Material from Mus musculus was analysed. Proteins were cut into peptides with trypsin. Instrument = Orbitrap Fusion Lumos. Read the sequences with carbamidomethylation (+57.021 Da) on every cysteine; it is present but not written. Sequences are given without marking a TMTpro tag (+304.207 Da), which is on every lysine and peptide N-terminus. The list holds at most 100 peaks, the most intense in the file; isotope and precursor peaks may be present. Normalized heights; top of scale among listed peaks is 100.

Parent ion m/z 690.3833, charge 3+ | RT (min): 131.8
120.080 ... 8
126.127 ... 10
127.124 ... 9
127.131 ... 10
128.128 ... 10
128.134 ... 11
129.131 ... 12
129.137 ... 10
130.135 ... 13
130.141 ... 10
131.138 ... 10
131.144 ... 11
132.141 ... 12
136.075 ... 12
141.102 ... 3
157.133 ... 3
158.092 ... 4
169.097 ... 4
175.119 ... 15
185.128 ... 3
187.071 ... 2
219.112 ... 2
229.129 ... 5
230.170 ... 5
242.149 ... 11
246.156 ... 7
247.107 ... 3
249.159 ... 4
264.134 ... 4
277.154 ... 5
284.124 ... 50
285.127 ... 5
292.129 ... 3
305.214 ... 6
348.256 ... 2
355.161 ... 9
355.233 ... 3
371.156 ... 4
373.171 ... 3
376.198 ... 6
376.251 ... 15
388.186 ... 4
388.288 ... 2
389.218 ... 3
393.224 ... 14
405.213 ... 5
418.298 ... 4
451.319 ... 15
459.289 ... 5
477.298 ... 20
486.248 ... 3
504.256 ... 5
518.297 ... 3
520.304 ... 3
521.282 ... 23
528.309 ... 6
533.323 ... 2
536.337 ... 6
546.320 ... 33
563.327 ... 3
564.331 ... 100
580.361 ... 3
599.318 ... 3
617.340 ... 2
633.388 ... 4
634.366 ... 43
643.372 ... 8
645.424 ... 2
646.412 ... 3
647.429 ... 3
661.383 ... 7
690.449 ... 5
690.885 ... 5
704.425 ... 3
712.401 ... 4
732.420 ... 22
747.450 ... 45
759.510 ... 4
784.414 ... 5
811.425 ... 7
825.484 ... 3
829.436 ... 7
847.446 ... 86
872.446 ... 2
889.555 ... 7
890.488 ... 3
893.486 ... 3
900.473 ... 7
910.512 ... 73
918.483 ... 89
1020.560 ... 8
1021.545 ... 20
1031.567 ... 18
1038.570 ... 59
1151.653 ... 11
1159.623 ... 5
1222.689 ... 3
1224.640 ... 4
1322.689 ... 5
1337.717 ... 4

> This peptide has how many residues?
Residue count: 16.

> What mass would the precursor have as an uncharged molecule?
2068.128 Da, from (m/z − 1.00728) × 3.

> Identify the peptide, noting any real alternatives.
{"ATSPADALQYLLQFAR": "very strong"}

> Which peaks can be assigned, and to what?
immonium F at 120.080; tag reporter at 126.127; tag reporter at 127.124; tag reporter at 127.131; tag reporter at 128.128; tag reporter at 128.134; tag reporter at 129.131; tag reporter at 129.137; tag reporter at 130.135; tag reporter at 130.141; tag reporter at 131.138; tag reporter at 131.144; tag reporter at 132.141; immonium Y at 136.075; internal PA-CO at 141.102; internal AL-CO at 157.133; y1-NH3+ at 158.092; internal PA at 169.097; y1+ at 175.119; internal AL at 185.128; internal AD at 187.071; internal FA at 219.112; y2-NH3+ at 229.129; internal LQ at 242.149; y2+ at 246.156; internal YL-CO at 249.159; internal QY-CO at 264.134; internal YL at 277.154; internal PAD at 284.124; internal PAD isotope at 285.127; internal QY at 292.129; whole tag at 305.214; a1+ at 348.256; internal PADA at 355.161; internal LLQ at 355.233; internal SPAD at 371.156; y3-NH3+ at 376.198; b1+ at 376.251; internal LQF at 389.218; y3+ at 393.224; internal LQY at 405.213; b2-H2O+ at 459.289; b2+ at 477.298; y4-NH3+ at 504.256; internal LQYL at 518.297; y4+ at 521.282; a3+ at 536.337; b3-H2O+ at 546.320; b3+ at 564.331; y5-NH3+ at 617.340; a4+ at 633.388; y5+ at 634.366; b4-H2O+ at 643.372; b4+ at 661.383; a5+ at 704.425; b5+ at 732.420; y6+ at 747.450; b6-H2O+ at 829.436; b6+ at 847.446; a7+ at 890.488; y7-NH3+ at 893.486; b7-H2O+ at 900.473; y7+ at 910.512; b7+ at 918.483; y8-NH3+ at 1021.545; b8+ at 1031.567; y8+ at 1038.570; y9+ at 1151.653; b9+ at 1159.623; y10+ at 1222.689; b10+ at 1322.689; y11+ at 1337.717

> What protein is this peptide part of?
Integrator complex subunit 4 (Ints4, Q8CIM8), residues 47 to 62.

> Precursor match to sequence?
By calculation the m/z is 690.3832, which means an error of +0.1 ppm.

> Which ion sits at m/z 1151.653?
Assignment for m/z 1151.653: y9+, i.e. the last 9 residues (LQYLLQFAR), charge 1+.